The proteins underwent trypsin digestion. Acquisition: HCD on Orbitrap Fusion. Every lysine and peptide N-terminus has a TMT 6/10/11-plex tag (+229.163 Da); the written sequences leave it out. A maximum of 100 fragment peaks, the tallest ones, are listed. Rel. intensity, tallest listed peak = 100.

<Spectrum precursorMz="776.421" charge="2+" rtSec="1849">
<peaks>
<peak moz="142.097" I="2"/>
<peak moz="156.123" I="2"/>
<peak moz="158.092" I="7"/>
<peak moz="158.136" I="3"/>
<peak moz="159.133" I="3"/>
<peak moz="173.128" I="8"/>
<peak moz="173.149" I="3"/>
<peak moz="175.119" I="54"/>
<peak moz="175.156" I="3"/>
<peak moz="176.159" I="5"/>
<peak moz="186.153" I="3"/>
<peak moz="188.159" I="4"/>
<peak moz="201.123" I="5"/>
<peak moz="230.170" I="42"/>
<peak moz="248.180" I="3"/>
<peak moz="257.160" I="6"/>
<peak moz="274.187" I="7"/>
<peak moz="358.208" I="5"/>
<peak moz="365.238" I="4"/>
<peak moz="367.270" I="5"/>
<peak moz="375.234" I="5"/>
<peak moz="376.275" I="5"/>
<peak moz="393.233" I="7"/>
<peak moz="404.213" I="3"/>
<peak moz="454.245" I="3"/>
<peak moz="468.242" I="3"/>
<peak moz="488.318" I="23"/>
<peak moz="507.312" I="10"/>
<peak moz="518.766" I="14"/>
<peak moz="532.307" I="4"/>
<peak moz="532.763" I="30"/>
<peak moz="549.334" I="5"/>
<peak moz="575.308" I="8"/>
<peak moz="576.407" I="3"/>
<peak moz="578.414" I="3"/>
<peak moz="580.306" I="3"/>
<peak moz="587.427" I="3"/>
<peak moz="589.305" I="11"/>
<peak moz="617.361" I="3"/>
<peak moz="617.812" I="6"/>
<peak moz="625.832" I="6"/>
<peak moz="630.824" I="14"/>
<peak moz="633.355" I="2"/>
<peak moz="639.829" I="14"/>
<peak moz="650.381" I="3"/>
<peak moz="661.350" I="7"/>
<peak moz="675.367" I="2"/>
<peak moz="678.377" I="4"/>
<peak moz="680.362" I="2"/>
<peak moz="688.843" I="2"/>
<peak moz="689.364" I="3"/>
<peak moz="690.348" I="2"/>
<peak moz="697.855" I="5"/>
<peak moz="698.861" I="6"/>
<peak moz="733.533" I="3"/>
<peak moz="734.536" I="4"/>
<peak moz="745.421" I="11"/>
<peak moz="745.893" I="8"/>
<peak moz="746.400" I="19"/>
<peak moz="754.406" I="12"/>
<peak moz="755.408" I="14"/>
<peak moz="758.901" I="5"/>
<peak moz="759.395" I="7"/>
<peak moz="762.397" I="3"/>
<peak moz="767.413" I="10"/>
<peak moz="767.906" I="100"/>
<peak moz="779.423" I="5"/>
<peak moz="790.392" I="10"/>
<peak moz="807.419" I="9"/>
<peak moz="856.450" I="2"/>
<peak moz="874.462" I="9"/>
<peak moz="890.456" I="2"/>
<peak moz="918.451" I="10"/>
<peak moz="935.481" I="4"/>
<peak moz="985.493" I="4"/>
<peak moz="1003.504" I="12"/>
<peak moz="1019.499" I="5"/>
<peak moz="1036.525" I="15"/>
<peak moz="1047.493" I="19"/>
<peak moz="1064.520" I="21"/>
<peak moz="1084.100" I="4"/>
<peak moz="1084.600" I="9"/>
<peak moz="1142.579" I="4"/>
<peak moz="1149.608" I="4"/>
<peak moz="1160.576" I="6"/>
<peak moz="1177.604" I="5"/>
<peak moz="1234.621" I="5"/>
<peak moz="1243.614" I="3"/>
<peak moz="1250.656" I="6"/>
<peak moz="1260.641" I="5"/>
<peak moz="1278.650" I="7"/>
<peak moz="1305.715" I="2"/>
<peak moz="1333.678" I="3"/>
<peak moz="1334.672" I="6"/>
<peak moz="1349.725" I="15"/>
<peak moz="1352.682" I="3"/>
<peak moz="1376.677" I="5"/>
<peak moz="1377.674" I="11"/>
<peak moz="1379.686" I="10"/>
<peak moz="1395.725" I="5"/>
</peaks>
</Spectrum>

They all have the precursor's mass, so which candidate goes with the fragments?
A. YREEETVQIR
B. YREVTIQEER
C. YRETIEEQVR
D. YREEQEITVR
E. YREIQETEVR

Option: D; peptide: YREEQEITVR. How many b and y ions does each candidate match? 10 for A, 8 for B, 12 for C, 22 for D and 13 for E.

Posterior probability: 99%
Annotated peaks:
| m/z | ion |
|---|---|
| 158.09 | y_1-NH3 |
| 173.13 | int TV-CO |
| 175.12 | y_1 |
| 201.12 | int TV |
| 230.17 | cleaved tag |
| 257.16 | y_2-NH3 |
| 274.19 | y_2 |
| 358.21 | y_3-NH3 |
| 365.24 | a_1 |
| 375.23 | y_3 |
| 393.23 | b_1 |
| 468.24 | b_5(2+) |
| 488.32 | y_4 |
| 532.31 | b_2-NH3 |
| 532.76 | b_6(2+) |
| 549.33 | b_2 |
| 580.31 | y_9(2+) |
| 589.31 | b_7(2+) |
| 617.36 | y_5 |
| 630.82 | b_8-H2O(2+) |
| 639.83 | b_8(2+) |
| 650.38 | a_3 |
| 661.35 | b_3-NH3 |
| 678.38 | b_3 |
| 680.36 | b_9-H2O(2+) |
| 689.36 | b_9(2+) |
| 745.42 | y_6 |
| 767.41 | prec-H2O(2+) |
| 767.91 | prec-NH3(2+) |
| 779.42 | a_4 |
| 790.39 | b_4-NH3 |
| 807.42 | b_4 |
| 856.45 | y_7-H2O |
| 874.46 | y_7 |
| 918.45 | b_5-NH3 |
| 935.48 | b_5 |
| 985.49 | y_8-H2O |
| 1003.50 | y_8 |
| 1036.53 | a_6 |
| 1047.49 | b_6-NH3 |
| 1064.52 | b_6 |
| 1142.58 | y_9-NH3 |
| 1149.61 | a_7 |
| 1160.58 | b_7-NH3 |
| 1177.60 | b_7 |
| 1250.66 | a_8 |
| 1260.64 | b_8-H2O |
| 1278.65 | b_8 |